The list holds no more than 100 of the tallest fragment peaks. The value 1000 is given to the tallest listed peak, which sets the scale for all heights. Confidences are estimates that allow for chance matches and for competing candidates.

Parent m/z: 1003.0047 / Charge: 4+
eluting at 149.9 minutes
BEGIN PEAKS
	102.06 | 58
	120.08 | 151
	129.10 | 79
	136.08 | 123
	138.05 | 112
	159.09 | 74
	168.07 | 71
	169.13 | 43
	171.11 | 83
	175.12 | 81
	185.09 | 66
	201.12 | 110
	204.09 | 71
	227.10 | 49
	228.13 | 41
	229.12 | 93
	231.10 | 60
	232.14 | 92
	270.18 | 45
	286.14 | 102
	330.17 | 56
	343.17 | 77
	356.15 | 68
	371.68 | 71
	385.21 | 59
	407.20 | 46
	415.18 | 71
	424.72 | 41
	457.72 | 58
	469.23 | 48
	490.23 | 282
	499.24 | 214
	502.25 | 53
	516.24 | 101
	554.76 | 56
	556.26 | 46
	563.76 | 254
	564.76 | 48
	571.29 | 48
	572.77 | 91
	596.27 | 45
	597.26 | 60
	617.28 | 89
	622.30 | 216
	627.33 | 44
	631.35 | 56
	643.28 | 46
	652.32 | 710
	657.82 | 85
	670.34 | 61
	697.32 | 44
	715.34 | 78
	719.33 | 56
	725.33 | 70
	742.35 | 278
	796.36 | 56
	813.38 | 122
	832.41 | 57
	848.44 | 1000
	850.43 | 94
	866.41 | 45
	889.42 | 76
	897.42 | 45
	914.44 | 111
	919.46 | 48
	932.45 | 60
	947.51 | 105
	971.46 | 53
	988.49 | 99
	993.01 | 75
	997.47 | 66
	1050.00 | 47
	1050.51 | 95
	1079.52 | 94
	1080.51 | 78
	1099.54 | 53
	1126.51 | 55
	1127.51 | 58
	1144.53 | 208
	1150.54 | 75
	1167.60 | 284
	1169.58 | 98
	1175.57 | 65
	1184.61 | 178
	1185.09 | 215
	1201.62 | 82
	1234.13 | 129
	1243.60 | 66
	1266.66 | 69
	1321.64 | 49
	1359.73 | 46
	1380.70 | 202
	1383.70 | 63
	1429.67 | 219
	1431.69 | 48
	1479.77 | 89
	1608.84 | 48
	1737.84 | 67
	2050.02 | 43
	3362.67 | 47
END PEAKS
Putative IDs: {"[Formyl]-WKGENVATTEVADIVGLVDFVEEVNVYGVPVPGHEGR": "possible, 40%", "other": "possible, 60%"}
Labelled peaks: imm E (102.06), imm F (120.08), imm Y (136.08), imm W (159.09), int VA (171.11), y1 (175.12), int EV-CO (201.12), int EV (229.12), int TE (231.10), y2 (232.14), int IVG (270.18), int VAD (286.14), int TEV (330.17), b2 (343.17), b6++ (371.68), b7++ (407.20), int EVAD (415.18), y8++ (424.72), b8++ (457.72), b9-H2O++ (499.24), b10-H2O++ (563.76), b10++ (572.77), b11++ (622.30), b5 (643.28), y6 (652.32), b12++ (657.82), b13++ (715.34), b6-NH3 (725.33), b6 (742.35), b7-NH3 (796.36), b7 (813.38), y8 (848.44), b8-NH3 (897.42), b8 (914.44), y9 (947.51), b9-H2O (997.47), y19++ (1050.00), y20++ (1099.54), b10-H2O (1126.51), b10-NH3 (1127.51), b10 (1144.53), y11 (1167.60), y22++ (1184.61), y23++ (1234.13), b11 (1243.60), y12 (1266.66), y13 (1380.70), y26++ (1383.70), b13 (1429.67), y14 (1479.77), y15 (1608.84), y16 (1737.84)

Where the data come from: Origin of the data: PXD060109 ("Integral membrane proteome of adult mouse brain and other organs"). Source organism: Mus musculus. Sample details: genotype: wild type; material: kidney; extract: integral membrane fraction (carbonate-extracted); time: adult. Proteins were cut into peptides with trypsin.